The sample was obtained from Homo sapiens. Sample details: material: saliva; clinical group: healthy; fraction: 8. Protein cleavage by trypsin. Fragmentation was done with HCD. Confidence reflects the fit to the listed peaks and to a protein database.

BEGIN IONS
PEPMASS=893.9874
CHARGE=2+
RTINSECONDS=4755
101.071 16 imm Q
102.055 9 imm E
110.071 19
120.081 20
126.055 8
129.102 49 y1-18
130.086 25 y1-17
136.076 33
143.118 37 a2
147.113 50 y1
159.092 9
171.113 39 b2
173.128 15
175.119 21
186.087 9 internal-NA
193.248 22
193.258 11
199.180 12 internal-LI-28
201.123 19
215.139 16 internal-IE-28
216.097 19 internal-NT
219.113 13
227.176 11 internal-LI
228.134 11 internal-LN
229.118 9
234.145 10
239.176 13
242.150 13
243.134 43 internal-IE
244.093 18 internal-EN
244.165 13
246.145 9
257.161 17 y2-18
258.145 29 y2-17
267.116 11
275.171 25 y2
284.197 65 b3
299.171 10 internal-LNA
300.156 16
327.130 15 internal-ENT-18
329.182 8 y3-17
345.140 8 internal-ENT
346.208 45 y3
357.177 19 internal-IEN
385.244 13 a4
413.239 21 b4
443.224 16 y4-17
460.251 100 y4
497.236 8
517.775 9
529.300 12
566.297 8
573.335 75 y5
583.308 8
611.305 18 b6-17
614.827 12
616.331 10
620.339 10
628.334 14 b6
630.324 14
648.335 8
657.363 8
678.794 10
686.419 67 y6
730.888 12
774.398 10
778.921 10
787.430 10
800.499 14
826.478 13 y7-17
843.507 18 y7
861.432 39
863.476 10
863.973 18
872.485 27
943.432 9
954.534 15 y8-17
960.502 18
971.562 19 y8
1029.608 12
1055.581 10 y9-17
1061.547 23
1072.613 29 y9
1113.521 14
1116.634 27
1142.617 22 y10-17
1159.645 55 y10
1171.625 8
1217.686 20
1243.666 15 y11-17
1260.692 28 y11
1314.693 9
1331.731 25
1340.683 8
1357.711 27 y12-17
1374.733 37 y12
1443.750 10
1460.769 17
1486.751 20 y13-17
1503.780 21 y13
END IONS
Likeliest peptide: GLIENTSTQR[+0.9840]LLNAQK (confident)
Theoretical neutral mass: 1785.9585 Da
Intensity explained: 63%
Backbone bonds with an ion: 14 of 15
Protein: Envoplakin (EVPL, Q92817)
Location: 1886-1901
Organism: Homo sapiens
Neutral mass: 1785.960 Da